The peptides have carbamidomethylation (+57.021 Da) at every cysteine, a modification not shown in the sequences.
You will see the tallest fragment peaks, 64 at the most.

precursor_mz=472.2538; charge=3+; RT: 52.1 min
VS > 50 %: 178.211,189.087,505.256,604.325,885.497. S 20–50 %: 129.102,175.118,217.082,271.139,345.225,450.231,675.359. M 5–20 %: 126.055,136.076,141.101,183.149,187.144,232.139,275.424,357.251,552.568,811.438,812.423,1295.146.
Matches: {"SEAK[GG]PLAVCLGR": "99%"}
Precursor error: -0.2 ppm
Matched intensity: 64%
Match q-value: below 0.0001
Protein match: Threonylcarbamoyl-AMP synthase (YRDC, Q86U90)
Protein positions: 113-124
Explained peaks: y1+ +R 175.118, y2+ +G 232.139, y3+ +L 345.225, y4+ +C 505.256, y5+ +V 604.325, y6+ +A 675.359, y8+ +PL 885.497, b2+ +SE 217.082, b7+ 811.438, a2+ 189.087

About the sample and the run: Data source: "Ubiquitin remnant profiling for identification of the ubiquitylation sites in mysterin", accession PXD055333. The sample analysed here came from Homo sapiens. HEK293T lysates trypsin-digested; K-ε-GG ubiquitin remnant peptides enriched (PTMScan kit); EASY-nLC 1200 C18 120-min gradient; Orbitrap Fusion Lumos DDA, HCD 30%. The sample: strain: HEK293T; material: cells; genotype: mysterin RING finger mutant (H4014N) overexpression; extract: K-ε-GG ubiquitin remnant peptide enrichment. Protease for the digest: trypsin. MS2 spectra: HCD, acquired on Orbitrap Fusion Lumos.